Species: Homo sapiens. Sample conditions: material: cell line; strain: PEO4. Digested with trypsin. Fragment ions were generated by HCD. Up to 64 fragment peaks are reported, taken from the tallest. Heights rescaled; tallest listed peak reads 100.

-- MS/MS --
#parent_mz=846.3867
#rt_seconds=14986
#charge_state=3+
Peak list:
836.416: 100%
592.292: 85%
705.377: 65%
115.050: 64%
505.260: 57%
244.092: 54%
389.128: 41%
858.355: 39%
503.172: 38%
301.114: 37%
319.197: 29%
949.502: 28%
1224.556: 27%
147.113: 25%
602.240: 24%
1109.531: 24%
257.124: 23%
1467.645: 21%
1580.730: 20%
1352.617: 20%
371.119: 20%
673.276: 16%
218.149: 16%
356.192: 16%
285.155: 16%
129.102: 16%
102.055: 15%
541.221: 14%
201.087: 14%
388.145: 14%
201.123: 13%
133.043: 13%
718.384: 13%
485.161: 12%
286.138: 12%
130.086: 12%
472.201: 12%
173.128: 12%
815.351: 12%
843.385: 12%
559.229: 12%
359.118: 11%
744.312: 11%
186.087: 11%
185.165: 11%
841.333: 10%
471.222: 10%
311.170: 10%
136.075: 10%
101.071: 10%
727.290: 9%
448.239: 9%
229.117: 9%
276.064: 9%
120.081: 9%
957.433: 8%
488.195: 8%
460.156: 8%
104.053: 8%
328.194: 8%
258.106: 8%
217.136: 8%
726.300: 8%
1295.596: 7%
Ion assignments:
y8: 836.416
y6: 592.292
y7: 705.377
b1: 115.050
y5: 505.260
b2: 244.092
int EGSD: 389.128
b9: 858.355
b5: 503.172
b3: 301.114
y3: 319.197
y9: 949.502
y11: 1224.556
y1: 147.113
b6: 602.240
y10: 1109.531
int ANA: 257.124
y14: 1467.645
y15: 1580.730
y13: 1352.617
b7: 673.276
y2: 218.149
int VANA: 356.192
int VAN: 285.155
y1-H2O: 129.102
Imm-E: 102.055
b4: 388.145
y2-NH3: 201.123
Imm-C(cam): 133.043
b5-H2O: 485.161
int DVA: 286.138
y1-NH3: 130.086
int DGAD: 359.118
int AN: 186.087
b9-NH3: 841.333
y4: 448.239
int LD: 229.117
int DC(cam): 276.064
b10: 957.433
Imm-M: 104.053
y12: 1295.596
Top hit: (carb)-AEGSDVANAVLDGADC(cam)IMLSGETAK - secure
Chemical formula: C102H169N29O42S2; Calculated mass: 2536.1421 Da; Precursor mass error: -1.5 ppm; Species: Homo sapiens; Measured neutral mass: 2536.138 Da